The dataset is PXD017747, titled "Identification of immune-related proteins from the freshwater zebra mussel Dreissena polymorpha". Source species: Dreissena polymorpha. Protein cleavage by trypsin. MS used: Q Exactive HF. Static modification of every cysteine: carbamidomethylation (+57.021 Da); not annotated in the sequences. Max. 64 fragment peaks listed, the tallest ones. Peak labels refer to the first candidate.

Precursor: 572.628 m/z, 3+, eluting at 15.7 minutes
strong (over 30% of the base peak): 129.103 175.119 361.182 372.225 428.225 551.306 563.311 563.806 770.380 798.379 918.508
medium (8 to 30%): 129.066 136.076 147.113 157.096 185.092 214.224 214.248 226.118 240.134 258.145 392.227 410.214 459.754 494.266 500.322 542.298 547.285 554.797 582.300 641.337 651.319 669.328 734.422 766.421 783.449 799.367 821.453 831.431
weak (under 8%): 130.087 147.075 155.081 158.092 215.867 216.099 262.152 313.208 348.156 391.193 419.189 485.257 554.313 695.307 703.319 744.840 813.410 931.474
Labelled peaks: 147.113 [y1 +K] | 372.225 [y3 +PQ] | 500.322 [y4 +K] | 734.422 [y6 +YA] | 821.453 [y7 +S] | 918.508 [y8 +P] | 459.754 [y8 2+] | 428.225 [b4] | 582.300 [b6 +PG] | 669.328 [b7 +S] | 798.379 [b8 +E] | 129.103 [y1-H2O] | 130.087 [y1-NH3] | 258.145 [y2-NH3] | 410.214 [b4-H2O] | 651.319 [b7-H2O] | 641.337 [a7] | 770.380 [a8] | 348.156 [int PSY] | 547.285 [int PSYAK] | 136.076 [immonium Y]
Candidate: RSPSPGSEPSYAKPQK (confidence 99%)
Calculated monoisotopic mass: 1714.8638 Da
Explained intensity: 47%
Cleavages seen: 9 of 15
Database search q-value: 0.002
Taxon: Dreissena polymorpha
Precursor neutral mass: 1714.862 Da
Residues the ladder does not order: R1-S4, P5-G6, Y11-A12, P14-Q15